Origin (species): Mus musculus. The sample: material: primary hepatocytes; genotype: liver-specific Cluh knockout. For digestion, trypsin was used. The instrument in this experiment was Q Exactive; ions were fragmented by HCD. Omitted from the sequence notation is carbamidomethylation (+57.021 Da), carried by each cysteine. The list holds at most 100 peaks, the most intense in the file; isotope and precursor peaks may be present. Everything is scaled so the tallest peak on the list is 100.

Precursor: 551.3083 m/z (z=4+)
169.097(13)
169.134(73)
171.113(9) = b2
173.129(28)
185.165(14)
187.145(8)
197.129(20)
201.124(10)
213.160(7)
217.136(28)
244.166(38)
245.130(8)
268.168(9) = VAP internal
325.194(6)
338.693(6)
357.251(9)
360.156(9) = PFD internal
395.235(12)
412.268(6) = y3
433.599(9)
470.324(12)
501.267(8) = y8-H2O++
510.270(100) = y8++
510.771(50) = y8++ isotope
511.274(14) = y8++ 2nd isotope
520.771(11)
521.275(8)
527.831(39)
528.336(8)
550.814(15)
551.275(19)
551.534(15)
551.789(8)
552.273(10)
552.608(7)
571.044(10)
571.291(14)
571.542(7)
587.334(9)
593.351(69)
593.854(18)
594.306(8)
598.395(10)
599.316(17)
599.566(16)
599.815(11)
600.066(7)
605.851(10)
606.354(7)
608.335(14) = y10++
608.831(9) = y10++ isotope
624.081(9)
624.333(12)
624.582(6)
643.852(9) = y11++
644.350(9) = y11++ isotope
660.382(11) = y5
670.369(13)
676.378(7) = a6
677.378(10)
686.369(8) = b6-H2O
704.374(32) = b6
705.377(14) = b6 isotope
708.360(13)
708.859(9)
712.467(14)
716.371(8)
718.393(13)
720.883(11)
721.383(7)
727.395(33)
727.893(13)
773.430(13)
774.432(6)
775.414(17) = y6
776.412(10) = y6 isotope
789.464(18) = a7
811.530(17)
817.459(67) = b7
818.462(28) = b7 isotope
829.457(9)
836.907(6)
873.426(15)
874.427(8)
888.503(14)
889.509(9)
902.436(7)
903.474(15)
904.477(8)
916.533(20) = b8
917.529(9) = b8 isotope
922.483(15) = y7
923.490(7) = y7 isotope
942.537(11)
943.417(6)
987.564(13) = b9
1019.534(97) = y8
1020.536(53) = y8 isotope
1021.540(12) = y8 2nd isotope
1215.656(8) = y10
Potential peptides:
* VAFRETIVAPVPFDFTHKK: 0.99
Modified residues: none; Molecular formula: C105H160N26O26; Calculated monoisotopic mass: 2201.1997 Da; Matched intensity: 42%; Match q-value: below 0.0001; Protein's organism: Mus musculus